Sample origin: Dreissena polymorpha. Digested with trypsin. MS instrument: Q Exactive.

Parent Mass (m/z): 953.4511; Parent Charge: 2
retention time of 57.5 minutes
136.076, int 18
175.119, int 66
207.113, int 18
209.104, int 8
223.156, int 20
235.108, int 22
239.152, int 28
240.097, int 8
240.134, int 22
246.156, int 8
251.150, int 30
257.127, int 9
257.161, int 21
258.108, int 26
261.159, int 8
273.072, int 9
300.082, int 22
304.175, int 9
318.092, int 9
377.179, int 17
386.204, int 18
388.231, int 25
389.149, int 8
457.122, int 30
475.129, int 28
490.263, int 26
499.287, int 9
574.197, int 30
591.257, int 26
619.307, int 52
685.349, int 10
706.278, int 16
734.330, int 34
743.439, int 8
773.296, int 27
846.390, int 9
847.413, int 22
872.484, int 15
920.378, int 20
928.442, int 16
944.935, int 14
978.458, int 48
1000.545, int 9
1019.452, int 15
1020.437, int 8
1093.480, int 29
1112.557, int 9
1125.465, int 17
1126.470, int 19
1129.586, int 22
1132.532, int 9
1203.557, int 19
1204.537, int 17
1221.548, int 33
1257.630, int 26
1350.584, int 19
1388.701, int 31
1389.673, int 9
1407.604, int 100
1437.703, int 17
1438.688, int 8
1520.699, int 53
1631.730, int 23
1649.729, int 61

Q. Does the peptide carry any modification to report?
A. No, there is none to report.

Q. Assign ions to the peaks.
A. 175.12 is y1 | 239.15 is b2-H2O | 240.10 is int QE-H2O | 240.13 is b2-NH3 | 257.16 is b2 | 258.11 is int QE | 377.18 is y3 | 386.20 is b3 | 490.26 is y4 | 499.29 is b4 | 619.31 is y5 | 685.35 is b6 | 734.33 is y6 | 847.41 is y7 | 928.44 is b8 | 944.94 is prec-NH3^2 | 978.46 is y8 | 1093.48 is y9 | 1221.55 is y10 | 1350.58 is y11 | 1407.60 is y12 | 1520.70 is y13 | 1631.73 is y14-H2O | 1649.73 is y14

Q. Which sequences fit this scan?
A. KQELGEQDMIDELSDR - almost certain
Probable second peptide in the scan: MEQQMQEQEELIAAAR [z=2] - 246.16 is y2 | 388.23 is y4 | 389.15 is b3 | 743.44 is y7 | 872.48 is y8 | 1000.55 is y9 | 1129.59 is y10